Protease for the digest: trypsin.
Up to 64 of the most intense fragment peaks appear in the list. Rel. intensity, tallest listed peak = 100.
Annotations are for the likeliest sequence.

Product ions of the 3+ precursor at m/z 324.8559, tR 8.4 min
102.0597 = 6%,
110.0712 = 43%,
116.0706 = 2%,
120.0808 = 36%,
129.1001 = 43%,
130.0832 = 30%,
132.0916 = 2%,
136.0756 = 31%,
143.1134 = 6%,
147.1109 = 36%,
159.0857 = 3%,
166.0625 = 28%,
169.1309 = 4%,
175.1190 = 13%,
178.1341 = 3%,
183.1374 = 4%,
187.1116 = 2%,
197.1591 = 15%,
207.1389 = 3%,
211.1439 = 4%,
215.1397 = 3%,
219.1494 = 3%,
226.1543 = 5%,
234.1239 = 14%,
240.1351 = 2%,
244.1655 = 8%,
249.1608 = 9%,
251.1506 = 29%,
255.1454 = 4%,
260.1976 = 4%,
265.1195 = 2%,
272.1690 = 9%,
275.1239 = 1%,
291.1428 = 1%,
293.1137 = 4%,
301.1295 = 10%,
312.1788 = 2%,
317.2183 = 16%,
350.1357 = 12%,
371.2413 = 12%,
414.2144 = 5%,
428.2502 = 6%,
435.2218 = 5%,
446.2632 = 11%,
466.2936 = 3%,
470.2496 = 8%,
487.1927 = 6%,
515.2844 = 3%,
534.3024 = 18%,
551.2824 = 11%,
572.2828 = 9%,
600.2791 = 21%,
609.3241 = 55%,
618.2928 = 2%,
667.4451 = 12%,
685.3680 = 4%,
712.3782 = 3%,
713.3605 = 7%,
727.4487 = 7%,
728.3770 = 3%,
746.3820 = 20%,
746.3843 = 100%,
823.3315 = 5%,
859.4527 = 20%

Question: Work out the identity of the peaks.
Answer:
  147.1109 y1 +K
  260.1976 y2 +L
  317.2183 y3 +G
  446.2632 y4 +E
  609.3241 y5 +Y
  746.3843 y6 +H
  713.3605 b6
  428.2502 y4-H2O
  728.3770 y6-H2O
  255.1454 b4-H2O++
  685.3680 a6
  251.1506 int IH
  265.1195 int YE-CO
  293.1137 int YE
  301.1295 int HY
  350.1357 int YEG
  414.2144 int IHY
  487.1927 int HYEG
  110.0712 immonium H
  136.0756 immonium Y

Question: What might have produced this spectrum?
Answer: IIHYEGLK (confident)

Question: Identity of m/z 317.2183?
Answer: That's y3 at m/z 317.2183, in other words the last 3 residues (GLK), charge 1+.

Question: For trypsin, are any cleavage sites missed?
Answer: Zero.